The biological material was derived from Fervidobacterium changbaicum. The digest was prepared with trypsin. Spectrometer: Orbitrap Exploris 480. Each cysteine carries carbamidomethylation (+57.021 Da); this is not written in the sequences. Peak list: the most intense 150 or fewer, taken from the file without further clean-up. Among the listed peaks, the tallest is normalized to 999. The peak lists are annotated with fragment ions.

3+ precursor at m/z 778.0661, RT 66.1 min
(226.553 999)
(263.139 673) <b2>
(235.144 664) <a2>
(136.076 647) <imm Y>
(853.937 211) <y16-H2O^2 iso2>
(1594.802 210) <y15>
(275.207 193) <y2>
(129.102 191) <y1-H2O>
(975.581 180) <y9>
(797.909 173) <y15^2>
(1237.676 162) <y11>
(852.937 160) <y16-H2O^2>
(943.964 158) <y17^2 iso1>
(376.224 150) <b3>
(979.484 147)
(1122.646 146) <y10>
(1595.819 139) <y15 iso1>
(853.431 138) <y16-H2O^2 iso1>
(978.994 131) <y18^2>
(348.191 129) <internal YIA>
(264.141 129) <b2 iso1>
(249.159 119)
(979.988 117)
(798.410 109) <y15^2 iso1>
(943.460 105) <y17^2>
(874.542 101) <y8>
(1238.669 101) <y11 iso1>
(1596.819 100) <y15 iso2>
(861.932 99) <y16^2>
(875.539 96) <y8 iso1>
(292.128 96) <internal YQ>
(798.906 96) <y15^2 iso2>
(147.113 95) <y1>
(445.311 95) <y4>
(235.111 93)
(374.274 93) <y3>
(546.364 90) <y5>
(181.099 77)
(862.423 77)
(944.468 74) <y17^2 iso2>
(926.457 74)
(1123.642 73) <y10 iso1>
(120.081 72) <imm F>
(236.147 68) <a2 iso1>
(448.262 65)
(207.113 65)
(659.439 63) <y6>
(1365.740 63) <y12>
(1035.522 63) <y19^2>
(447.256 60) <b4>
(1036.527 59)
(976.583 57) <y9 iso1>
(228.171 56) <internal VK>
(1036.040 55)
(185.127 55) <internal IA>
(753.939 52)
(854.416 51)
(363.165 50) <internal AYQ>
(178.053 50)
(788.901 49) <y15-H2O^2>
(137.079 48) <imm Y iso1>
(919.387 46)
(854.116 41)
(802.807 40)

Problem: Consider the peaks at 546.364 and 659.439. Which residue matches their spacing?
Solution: Here the gap is 113.075, a match for leucine or isoleucine (L/I) with its residue mass of 113.084.

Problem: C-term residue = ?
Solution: Lysine [K].

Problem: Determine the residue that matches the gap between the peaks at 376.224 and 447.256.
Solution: The residue mass of alanine (A) is 71.037, which matches the gap of 71.032.

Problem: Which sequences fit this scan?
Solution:
1. VYIAYQGGDQDFTSQLTAVKK (99%)

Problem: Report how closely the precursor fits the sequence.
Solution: A theoretical m/z of 778.0655 puts the error at +0.8 ppm.

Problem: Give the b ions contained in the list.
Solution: b2, b3 and b4.

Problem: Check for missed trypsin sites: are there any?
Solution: 1, located after K20.

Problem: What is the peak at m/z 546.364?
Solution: You are looking at y5 at m/z 546.364, which corresponds to the last 5 residues (TAVKK), charge 1+.